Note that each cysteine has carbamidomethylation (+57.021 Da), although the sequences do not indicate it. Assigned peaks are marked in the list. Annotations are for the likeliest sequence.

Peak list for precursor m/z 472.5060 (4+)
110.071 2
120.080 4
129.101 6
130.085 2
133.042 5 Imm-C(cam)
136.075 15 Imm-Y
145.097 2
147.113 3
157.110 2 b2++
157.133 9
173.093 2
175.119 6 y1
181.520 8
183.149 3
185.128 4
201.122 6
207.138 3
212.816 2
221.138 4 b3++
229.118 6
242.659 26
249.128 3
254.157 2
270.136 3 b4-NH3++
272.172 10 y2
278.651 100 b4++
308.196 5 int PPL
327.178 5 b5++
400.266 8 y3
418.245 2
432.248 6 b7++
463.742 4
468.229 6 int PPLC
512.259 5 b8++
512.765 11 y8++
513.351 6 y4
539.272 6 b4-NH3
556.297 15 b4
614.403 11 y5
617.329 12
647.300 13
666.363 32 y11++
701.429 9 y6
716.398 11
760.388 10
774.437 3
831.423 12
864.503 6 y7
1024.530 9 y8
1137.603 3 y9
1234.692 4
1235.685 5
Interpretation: RRQDPPLCYSTLKPR, probability 99%
Chemical formula: C81H135N27O23S; Calculated monoisotopic mass: 1885.9945 Da; Mass error: +0.2 ppm; Cleavages seen: 13 of 14; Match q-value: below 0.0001; Taxon: Toxoplasma gondii

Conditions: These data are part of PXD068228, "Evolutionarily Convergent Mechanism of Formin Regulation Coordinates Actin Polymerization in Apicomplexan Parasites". In terms of species, the sample is from Toxoplasma gondii ME49. The study asks how formin 1 (FRM1) in Toxoplasma gondii is positioned at the parasite apex and regulated during the switch from intracellular replication to motility. Proteins bound to beads, likely co-purifying with FRM1, were identified by mass spectrometry; this revealed a complex with a protein methyltransferase. Conditions of this sample: strain: ME49; extract: in-gel tryptic digest. Peptides were produced with trypsin as the protease. Run on Orbitrap Eclipse.